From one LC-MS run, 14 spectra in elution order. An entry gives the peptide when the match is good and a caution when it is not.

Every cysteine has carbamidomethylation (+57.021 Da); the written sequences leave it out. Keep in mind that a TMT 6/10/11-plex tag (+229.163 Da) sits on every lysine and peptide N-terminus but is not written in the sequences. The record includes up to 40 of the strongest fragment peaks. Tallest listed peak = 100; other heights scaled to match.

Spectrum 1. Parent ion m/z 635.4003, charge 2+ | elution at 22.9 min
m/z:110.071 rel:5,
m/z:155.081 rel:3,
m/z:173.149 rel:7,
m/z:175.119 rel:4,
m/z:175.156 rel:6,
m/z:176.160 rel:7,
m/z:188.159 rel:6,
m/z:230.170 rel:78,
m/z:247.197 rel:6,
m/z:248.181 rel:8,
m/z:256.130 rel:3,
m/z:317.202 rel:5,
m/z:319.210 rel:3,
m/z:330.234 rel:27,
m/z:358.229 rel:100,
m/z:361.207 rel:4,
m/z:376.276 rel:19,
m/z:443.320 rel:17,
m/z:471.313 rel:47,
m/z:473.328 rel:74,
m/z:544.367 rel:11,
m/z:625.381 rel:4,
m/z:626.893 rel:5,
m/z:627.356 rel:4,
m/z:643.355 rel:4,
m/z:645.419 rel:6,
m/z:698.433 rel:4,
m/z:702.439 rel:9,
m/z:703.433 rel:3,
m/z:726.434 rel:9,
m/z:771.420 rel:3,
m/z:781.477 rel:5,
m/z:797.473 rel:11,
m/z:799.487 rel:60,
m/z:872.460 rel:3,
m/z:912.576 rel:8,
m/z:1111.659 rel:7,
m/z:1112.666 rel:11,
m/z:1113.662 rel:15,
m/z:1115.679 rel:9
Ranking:
* QLPGTAPK, probability 99%
Error: +0.2 ppm | Precursor neutral mass: 1268.786 Da
Peak identities: [(358.229, "b1"), (230.170, "intact tag"), (473.328, "y2"), (799.487, "y6"), (471.313, "b2"), (330.234, "a1"), (376.276, "y1"), (443.320, "a2"), (544.367, "y3"), (797.473, "b6"), (726.434, "b5"), (702.439, "y5"), (912.576, "y7"), (645.419, "y4"), (626.893, "prec-NH3++"), (781.477, "y6-H2O"), (625.381, "b4"), (256.130, "PGT internal"), (155.081, "PG internal")]

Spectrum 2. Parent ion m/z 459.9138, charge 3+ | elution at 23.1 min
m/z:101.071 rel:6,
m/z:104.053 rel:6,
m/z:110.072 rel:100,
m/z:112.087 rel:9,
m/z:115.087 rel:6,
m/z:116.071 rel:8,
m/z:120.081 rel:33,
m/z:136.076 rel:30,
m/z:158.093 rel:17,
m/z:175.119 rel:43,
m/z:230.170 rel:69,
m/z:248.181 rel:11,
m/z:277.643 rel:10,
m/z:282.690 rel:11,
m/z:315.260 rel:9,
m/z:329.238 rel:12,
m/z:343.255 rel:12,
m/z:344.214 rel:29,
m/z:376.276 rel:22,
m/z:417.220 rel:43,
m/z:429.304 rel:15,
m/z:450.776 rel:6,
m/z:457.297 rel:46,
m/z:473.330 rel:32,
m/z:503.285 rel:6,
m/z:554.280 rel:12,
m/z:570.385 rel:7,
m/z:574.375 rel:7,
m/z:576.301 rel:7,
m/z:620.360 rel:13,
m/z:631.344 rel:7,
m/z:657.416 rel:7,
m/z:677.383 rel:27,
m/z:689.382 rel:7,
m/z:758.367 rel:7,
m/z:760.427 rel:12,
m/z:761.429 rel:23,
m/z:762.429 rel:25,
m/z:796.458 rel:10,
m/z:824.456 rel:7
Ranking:
* NLYGFHGGQR, probability 99%
Error: +3.2 ppm | Precursor neutral mass: 1376.720 Da
Peak identities: [(110.072, "H immonium"), (230.170, "intact tag"), (457.297, "b2"), (417.220, "y4"), (175.119, "y1"), (120.081, "F immonium"), (136.076, "Y immonium"), (344.214, "b1"), (677.383, "b4"), (158.093, "y1-NH3"), (429.304, "a2"), (620.360, "b3"), (554.280, "y5"), (277.643, "y5++"), (796.458, "a5"), (112.087, "R-NH3 immonium"), (758.367, "y7"), (824.456, "b5"), (101.071, "Q immonium")]

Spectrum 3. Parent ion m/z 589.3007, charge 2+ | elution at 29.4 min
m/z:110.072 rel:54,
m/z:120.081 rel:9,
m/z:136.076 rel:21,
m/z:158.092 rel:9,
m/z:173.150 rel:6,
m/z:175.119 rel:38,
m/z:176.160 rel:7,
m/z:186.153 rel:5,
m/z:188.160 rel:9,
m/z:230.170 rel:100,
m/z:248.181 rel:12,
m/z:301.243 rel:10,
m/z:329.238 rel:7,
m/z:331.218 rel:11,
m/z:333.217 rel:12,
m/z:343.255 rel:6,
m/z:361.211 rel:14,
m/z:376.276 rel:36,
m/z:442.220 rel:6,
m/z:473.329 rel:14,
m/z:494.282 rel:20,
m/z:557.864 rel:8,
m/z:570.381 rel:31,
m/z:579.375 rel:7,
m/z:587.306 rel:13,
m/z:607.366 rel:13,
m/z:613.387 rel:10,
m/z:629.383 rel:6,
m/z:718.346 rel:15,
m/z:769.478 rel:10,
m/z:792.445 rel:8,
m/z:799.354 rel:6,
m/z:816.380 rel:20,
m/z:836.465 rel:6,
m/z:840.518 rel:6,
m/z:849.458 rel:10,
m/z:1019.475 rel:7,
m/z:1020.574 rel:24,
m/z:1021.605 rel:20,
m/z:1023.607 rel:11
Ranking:
* MPEMHFR as its M+1 isotope, probability 95%
Precursor neutral mass: 1176.587 Da (M+1 peak)
Peak identities: [(230.170, "intact tag"), (110.072, "H immonium"), (175.119, "y1"), (816.380, "y6"), (718.346, "b4"), (361.211, "b1"), (587.306, "b3"), (333.217, "a1"), (158.092, "y1-NH3"), (120.081, "F immonium"), (442.220, "y3-NH3"), (799.354, "y6-NH3")]

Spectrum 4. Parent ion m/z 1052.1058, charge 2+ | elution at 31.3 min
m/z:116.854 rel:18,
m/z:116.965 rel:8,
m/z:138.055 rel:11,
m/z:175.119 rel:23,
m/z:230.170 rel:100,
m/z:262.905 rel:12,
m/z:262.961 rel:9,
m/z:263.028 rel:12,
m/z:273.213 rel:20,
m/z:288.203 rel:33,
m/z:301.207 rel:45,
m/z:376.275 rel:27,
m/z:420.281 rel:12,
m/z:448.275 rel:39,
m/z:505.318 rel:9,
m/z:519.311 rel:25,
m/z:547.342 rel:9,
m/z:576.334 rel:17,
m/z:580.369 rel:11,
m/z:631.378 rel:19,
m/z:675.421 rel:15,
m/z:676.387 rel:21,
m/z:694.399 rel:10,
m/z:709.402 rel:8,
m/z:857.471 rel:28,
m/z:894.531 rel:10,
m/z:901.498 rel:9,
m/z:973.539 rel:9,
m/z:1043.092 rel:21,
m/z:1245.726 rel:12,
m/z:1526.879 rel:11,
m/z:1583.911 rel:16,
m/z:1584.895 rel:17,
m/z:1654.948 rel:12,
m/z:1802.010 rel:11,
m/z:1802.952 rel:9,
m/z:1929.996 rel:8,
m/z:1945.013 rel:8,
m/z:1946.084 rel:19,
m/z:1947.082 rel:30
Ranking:
* AFAGPSQKPETIELR as its M+1 isotope, probability 99%
Precursor neutral mass: 2102.197 Da (M+1 peak)
Peak identities: [(230.170, "intact tag"), (301.207, "b1"), (448.275, "b2"), (288.203, "y2"), (857.471, "y7"), (519.311, "b3"), (175.119, "y1"), (1043.092, "prec-NH3++"), (273.213, "a1"), (631.378, "y5"), (576.334, "b4"), (1583.911, "y12"), (420.281, "a2"), (1245.726, "b8"), (1654.948, "y13"), (1802.010, "y14"), (1526.879, "y11"), (901.498, "y14++")]

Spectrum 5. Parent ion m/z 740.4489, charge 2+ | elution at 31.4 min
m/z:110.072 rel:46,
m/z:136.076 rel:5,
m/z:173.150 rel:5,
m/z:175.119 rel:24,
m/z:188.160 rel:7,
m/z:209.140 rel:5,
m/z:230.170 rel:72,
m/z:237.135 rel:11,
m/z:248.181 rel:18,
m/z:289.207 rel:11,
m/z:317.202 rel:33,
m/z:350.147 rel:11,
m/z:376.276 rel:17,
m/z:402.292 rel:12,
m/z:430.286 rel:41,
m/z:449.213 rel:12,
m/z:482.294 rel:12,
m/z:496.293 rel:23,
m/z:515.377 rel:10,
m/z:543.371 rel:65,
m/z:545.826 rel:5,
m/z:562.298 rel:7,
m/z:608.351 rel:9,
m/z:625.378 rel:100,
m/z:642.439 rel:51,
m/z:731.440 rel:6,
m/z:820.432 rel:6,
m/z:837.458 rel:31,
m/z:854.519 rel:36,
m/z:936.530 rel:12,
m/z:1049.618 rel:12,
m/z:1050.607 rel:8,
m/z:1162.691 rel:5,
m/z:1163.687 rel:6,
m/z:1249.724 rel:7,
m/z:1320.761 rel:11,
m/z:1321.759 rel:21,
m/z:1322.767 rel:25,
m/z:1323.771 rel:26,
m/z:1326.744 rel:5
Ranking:
* SLLVPDHVITR as its M+1 isotope, probability 99%
Precursor neutral mass: 1478.883 Da (M+1 peak)
Peak identities: [(625.378, "y5"), (230.170, "intact tag"), (543.371, "b3"), (642.439, "b4"), (110.072, "H immonium"), (430.286, "b2"), (854.519, "b6"), (317.202, "b1"), (837.458, "y7"), (175.119, "y1"), (496.293, "b7++"), (449.213, "VPDH internal"), (402.292, "a2"), (936.530, "y8"), (1049.618, "y9"), (237.135, "HV internal"), (289.207, "a1"), (350.147, "PDH internal"), (515.377, "a3"), (608.351, "y5-NH3"), (562.298, "PDHVI internal"), (731.440, "prec-NH3++"), (1163.687, "y10 isotope"), (820.432, "y7-NH3"), (545.826, "b8++"), (1162.691, "y10"), (209.140, "HV-CO internal")]

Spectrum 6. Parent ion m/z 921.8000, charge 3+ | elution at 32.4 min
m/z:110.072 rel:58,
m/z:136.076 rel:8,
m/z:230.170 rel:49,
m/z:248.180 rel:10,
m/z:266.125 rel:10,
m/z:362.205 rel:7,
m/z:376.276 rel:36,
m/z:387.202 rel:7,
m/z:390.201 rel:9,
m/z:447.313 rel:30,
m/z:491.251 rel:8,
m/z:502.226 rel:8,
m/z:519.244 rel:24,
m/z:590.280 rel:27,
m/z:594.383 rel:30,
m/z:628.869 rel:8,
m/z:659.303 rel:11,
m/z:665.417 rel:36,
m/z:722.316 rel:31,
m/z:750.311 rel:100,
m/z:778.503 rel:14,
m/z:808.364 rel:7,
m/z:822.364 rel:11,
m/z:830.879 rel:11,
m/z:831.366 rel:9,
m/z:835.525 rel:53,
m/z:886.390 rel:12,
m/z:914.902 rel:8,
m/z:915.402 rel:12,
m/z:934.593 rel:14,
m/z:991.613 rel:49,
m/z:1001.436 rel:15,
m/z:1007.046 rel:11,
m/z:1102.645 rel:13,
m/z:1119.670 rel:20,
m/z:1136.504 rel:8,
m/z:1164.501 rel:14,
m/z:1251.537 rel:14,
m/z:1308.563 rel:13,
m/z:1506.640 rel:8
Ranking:
* CEACPPGYSGPTHQGVGLAFAK as its M+1 isotope, probability 99%
Precursor neutral mass: 2762.378 Da (M+1 peak)
Peak identities: [(750.311, "b4"), (110.072, "H immonium"), (835.525, "y6"), (230.170, "intact tag"), (991.613, "y8"), (376.276, "y1"), (665.417, "y4"), (722.316, "a4"), (594.383, "y3"), (447.313, "y2"), (590.280, "b3"), (519.244, "b2"), (1119.670, "y9"), (1001.436, "b7"), (778.503, "y5"), (1164.501, "b8"), (934.593, "y7"), (1251.537, "b9"), (1102.645, "y9-NH3"), (1308.563, "b10"), (915.402, "b15++ isotope"), (886.390, "b14++"), (822.364, "b13++"), (1007.046, "y18++"), (266.125, "HQ internal"), (390.201, "b1"), (1136.504, "a8"), (914.902, "b15++"), (136.076, "Y immonium"), (491.251, "a2"), (628.869, "y10++"), (502.226, "PPGYS internal"), (362.205, "a1")]

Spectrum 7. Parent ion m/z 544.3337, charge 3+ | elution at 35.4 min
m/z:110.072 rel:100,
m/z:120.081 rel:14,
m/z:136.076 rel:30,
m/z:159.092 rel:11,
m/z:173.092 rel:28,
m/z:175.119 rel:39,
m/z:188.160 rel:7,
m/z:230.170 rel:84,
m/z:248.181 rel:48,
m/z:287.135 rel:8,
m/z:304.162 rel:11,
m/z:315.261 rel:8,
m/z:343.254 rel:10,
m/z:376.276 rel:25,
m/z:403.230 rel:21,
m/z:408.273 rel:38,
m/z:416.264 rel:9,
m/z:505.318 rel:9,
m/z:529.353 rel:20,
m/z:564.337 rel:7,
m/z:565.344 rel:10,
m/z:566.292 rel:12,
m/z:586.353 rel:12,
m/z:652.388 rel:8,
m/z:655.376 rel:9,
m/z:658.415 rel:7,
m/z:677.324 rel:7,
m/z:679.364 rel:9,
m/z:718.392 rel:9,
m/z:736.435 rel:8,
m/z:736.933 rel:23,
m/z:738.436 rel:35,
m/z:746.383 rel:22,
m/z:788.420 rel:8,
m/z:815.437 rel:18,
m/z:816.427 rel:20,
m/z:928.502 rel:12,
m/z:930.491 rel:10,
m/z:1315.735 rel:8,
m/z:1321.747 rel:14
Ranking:
* IKDYFEK as its M+1 isotope, probability 90%
Precursor neutral mass: 1629.979 Da (M+1 peak)
Peak identities: [(230.170, "intact tag"), (408.273, "b3++"), (136.076, "Y immonium"), (376.276, "y1"), (120.081, "F immonium"), (343.254, "b1"), (505.318, "y2"), (315.261, "a1"), (652.388, "y3")]

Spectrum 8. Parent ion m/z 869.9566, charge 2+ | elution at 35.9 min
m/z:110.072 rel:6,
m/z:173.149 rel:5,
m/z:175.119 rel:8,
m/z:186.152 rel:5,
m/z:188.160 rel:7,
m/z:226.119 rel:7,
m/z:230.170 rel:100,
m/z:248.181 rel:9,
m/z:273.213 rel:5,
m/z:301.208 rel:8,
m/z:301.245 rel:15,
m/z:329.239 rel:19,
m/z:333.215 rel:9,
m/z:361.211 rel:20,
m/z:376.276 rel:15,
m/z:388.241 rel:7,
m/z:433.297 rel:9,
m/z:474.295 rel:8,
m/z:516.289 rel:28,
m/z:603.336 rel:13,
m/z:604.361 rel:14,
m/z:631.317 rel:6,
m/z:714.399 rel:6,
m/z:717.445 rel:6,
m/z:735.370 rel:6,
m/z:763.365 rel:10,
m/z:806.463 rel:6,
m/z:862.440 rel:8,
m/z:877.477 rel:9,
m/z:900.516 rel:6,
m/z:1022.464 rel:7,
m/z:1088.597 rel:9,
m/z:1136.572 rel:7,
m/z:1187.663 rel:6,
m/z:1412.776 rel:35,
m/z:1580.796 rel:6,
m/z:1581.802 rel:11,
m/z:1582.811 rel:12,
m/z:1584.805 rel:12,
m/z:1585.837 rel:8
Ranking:
* MLECVCLGNGK, probability 99%
Error: +0.3 ppm | Precursor neutral mass: 1737.899 Da
Peak identities: [(230.170, "intact tag"), (361.211, "b1"), (376.276, "y1"), (604.361, "y4"), (603.336, "b3"), (763.365, "b4"), (433.297, "y2"), (877.477, "y6"), (333.215, "a1"), (474.295, "b2"), (862.440, "b5"), (1136.572, "y8"), (1022.464, "b6"), (717.445, "y5"), (735.370, "a4")]

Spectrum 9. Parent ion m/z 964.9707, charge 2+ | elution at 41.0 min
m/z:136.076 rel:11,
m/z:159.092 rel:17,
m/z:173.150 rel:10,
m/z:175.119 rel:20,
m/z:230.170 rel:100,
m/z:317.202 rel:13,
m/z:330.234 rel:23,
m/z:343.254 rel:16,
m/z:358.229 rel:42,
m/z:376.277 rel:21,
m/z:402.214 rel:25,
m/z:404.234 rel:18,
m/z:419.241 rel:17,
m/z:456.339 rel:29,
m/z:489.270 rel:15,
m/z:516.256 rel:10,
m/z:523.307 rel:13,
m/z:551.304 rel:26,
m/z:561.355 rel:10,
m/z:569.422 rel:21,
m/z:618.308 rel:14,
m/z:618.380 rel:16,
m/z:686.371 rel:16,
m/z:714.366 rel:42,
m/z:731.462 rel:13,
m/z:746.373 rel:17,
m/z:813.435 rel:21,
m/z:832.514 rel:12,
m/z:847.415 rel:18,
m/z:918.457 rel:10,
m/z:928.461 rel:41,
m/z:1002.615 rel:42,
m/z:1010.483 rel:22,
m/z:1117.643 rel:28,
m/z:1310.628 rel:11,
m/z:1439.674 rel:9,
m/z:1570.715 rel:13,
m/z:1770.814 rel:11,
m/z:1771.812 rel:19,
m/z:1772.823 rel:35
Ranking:
* QMEQTYWQANPFR as its M+1 isotope, probability 99%
Precursor neutral mass: 1927.927 Da (M+1 peak)
Peak identities: [(230.170, "intact tag"), (358.229, "b1"), (402.214, "y3-NH3"), (330.234, "a1"), (1010.483, "b6"), (175.119, "y1"), (847.415, "b5"), (419.241, "y3"), (746.373, "b4"), (159.092, "W immonium"), (489.270, "b2"), (618.308, "b3"), (1570.715, "y12"), (1310.628, "y10"), (136.076, "Y immonium"), (516.256, "y4-NH3"), (918.457, "y7"), (1439.674, "y11")]

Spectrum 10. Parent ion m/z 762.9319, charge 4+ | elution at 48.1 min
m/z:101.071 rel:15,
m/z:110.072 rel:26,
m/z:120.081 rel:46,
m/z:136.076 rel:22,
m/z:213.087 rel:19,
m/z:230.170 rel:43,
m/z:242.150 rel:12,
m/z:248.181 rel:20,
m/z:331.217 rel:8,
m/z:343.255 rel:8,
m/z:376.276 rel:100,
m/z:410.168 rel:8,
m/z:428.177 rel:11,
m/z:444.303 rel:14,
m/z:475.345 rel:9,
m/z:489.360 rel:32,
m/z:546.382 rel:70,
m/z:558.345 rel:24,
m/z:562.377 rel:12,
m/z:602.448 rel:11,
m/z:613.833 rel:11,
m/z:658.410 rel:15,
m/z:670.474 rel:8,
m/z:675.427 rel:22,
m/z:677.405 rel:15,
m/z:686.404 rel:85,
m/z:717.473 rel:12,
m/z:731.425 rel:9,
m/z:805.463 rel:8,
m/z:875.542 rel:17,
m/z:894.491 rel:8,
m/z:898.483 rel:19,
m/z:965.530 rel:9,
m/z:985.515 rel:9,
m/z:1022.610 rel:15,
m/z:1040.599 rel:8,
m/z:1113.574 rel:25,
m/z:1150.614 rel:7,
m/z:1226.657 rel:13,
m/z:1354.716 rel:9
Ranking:
* IITITGTQDQIQNAQYLLQN[Deamidated]SVK, probability 90%
Error: +2.5 ppm | Precursor neutral mass: 3047.698 Da
Peak identities: [(376.276, "y1"), (230.170, "intact tag"), (136.076, "Y immonium"), (101.071, "Q immonium"), (677.405, "y4"), (562.377, "y3"), (475.345, "y2"), (805.463, "y5"), (343.255, "b1"), (670.474, "b4")]

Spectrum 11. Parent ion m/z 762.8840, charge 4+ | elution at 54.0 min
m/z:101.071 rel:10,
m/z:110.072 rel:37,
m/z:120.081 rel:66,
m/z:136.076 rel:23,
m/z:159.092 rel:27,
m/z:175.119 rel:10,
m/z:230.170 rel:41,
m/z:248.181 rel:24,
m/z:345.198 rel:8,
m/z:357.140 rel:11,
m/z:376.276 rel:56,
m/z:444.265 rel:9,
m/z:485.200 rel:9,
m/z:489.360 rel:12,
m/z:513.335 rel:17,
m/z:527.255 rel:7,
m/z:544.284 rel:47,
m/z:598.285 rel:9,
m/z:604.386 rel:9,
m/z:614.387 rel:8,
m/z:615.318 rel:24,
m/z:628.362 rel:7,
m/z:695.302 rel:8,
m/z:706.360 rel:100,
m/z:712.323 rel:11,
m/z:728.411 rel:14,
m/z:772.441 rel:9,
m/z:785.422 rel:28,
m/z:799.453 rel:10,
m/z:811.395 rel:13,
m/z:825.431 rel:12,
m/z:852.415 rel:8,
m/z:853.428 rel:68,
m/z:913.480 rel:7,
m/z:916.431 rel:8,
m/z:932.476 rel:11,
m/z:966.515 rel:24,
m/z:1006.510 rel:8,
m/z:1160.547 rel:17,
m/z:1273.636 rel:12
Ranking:
* PMPETFWFHDGQQIVNDYTHK, probability 75%
Precursor neutral mass: 3047.507 Da
Peak identities: [(706.360, "y15+++"), (120.081, "F immonium"), (376.276, "y1"), (544.284, "y7-H2O++"), (230.170, "intact tag"), (110.072, "H immonium"), (785.422, "b5"), (159.092, "W immonium"), (136.076, "Y immonium"), (513.335, "y2"), (932.476, "b6"), (101.071, "Q immonium"), (614.387, "y3"), (1006.510, "y6")]

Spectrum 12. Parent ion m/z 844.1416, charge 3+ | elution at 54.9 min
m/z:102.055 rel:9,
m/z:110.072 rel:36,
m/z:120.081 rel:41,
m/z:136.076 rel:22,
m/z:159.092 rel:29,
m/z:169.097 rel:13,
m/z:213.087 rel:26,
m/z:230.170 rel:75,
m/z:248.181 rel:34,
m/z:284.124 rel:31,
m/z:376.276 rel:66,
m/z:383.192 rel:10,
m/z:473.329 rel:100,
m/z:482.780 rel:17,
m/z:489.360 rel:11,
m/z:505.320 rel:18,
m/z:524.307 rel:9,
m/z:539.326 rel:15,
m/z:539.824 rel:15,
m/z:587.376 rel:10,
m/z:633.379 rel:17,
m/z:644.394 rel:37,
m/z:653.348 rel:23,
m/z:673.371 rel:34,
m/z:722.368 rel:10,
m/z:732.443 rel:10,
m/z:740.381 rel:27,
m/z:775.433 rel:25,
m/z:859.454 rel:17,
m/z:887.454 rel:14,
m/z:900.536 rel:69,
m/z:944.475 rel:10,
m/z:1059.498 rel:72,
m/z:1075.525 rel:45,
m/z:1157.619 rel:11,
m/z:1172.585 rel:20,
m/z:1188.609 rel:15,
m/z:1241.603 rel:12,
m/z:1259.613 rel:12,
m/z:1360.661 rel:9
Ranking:
* IDSQWTDLLTNIPAVQEK as its M+1 isotope, probability 98%
Precursor neutral mass: 2529.403 Da (M+1 peak)
Peak identities: [(230.170, "intact tag"), (900.536, "y6"), (376.276, "y1"), (1075.525, "b7"), (673.371, "b4"), (159.092, "W immonium"), (505.320, "y2"), (859.454, "b5"), (633.379, "y3"), (1188.609, "b8"), (732.443, "y4"), (102.055, "E immonium")]

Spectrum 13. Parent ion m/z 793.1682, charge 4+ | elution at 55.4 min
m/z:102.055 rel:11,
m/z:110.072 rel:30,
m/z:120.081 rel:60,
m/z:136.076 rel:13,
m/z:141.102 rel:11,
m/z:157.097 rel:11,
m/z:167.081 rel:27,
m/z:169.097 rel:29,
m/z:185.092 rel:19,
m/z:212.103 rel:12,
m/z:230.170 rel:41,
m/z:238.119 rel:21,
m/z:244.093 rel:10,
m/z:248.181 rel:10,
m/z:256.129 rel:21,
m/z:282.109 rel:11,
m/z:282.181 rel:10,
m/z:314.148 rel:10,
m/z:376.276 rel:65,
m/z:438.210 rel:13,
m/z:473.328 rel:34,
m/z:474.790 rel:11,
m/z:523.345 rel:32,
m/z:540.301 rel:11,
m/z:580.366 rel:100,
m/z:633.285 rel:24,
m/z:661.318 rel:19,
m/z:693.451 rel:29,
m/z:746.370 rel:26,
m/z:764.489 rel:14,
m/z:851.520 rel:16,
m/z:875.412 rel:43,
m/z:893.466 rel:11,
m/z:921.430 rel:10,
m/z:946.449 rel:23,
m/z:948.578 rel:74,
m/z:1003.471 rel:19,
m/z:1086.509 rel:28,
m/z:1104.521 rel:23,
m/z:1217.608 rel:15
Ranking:
* NECLEAGTLFQDPSFPAIPSALGFK as its M+2 isotope, probability 95%
Precursor neutral mass: 3168.644 Da (M+2 peak)
Peak identities: [(580.366, "y3"), (948.578, "y7"), (376.276, "y1"), (120.081, "F immonium"), (875.412, "b5"), (230.170, "intact tag"), (523.345, "y2"), (169.097, "PA internal"), (693.451, "y4"), (1086.509, "b8-H2O"), (167.081, "PS-H2O internal"), (746.370, "b4"), (633.285, "b3"), (1104.521, "b8"), (946.449, "b6"), (238.119, "PSA-H2O internal"), (256.129, "PSA internal"), (185.092, "PS internal"), (1003.471, "b7"), (851.520, "y6"), (1217.608, "b9"), (764.489, "y5"), (102.055, "E immonium"), (157.097, "PS-CO internal"), (141.102, "PA-CO internal"), (474.790, "y7++"), (244.093, "QD internal"), (282.181, "PAI internal")]

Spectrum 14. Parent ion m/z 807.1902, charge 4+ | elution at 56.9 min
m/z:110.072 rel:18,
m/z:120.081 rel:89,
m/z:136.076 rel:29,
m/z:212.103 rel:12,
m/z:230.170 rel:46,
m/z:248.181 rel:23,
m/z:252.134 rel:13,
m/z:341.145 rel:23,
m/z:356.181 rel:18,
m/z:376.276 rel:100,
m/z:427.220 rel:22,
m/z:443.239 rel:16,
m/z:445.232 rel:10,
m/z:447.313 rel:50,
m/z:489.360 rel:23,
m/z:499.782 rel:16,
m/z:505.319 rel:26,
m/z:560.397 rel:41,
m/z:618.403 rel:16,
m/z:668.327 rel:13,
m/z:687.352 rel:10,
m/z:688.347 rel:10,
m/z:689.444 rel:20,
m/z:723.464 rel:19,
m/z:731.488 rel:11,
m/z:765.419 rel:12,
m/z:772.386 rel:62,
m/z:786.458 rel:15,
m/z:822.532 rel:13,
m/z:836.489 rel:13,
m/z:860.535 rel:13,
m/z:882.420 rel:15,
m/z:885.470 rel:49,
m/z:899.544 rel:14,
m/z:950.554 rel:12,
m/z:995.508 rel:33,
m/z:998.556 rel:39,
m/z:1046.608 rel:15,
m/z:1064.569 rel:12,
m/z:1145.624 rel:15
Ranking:
* CGPIDLLFVLDSSESIGLQNFEIAK as its M+2 isotope, probability 90%
Precursor neutral mass: 3224.732 Da (M+2 peak)
Peak identities: [(376.276, "y1"), (120.081, "F immonium"), (772.386, "b5"), (447.313, "y2"), (885.470, "b6"), (230.170, "intact tag"), (560.397, "y3"), (998.556, "b7"), (689.444, "y4"), (1145.624, "b8"), (950.554, "y6")]

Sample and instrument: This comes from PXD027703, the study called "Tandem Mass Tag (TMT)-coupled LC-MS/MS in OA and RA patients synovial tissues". The sample analysed here came from Homo sapiens. Synovial tissue lysed in SDT buffer (SDS, Tris, DTT), trypsin digestion, TMT labelling, high pH reversed-phase fractionation into fractions, LC-MS/MS on Q Exactive. The sample: run type: fraction series; material: synovial tissue; mixed groups: rheumatoid arthritis pools and osteoarthritis pools; extract: high pH reversed-phase peptide fraction. The protease here was trypsin. Spectra were recorded on Q Exactive using HCD fragmentation.